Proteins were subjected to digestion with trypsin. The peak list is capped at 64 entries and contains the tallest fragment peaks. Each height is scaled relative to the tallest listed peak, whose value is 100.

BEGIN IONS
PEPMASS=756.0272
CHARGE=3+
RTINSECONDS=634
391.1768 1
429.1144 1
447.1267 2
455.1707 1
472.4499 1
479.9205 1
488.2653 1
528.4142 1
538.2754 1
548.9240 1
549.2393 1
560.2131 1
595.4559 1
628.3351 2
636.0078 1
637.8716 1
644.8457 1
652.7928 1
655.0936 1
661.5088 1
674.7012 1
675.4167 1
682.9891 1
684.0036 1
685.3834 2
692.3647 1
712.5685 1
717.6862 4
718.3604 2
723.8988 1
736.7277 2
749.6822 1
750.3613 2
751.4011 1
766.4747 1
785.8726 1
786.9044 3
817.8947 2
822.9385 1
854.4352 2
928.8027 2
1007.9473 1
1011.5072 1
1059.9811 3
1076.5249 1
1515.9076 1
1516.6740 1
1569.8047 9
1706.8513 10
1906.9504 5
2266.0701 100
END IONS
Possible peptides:
* DEDSIHWQRPEIQLQEDK, strong
Modifications: none; Chemical formula: C97H148N28O35; Calculated mass: 2265.0662 Da; Precursor mass error: -2.8 ppm; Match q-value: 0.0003; Residues the ladder does not order: S4-I5, R9-Q13, L14-Q15, E16-K18
Matched peaks:
391.18 y3
628.34 y10^2
692.36 y11^2
1569.80 y12
1706.85 y13
1906.95 y15
1011.51 y16^2
717.69 y17^3
560.21 b5
817.89 b13^2
750.36 precursor-NH3^3
2266.07 precursor